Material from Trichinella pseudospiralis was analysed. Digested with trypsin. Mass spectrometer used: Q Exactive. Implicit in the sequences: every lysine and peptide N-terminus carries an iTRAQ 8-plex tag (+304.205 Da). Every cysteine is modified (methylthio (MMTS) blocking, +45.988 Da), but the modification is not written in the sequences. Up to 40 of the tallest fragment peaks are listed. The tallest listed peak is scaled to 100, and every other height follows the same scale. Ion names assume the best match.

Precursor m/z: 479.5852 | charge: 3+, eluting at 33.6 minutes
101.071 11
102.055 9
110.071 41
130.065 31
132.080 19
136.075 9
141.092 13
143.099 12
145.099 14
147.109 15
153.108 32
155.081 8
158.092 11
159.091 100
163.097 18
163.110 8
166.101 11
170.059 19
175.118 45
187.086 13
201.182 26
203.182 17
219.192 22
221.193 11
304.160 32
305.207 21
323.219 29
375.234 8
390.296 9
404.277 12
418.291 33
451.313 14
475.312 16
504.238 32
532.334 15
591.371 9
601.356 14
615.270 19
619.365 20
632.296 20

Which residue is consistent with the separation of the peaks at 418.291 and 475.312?
The spacing comes out at 57.021. That corresponds to glycine (G), residue mass 57.021.

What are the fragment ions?
175.118 -> y1 +R | 304.160 -> y2 +E | 504.238 -> y4 +AE | 632.296 -> y5 +Q | 418.291 -> b1 +I | 475.312 -> b2 +G | 532.334 -> b3 +G | 619.365 -> b4 +S | 158.092 -> y1-NH3 | 615.270 -> y5-NH3 | 601.356 -> b4-H2O | 390.296 -> a1 | 591.371 -> a4 | 101.071 -> Imm-Q | 102.055 -> Imm-E | 159.091 -> Imm-W

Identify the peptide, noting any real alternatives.
- IGGSWQAEER: 99%

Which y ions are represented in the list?
y1, y2, y4 and y5.

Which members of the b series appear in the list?
b1, b2, b3 and b4.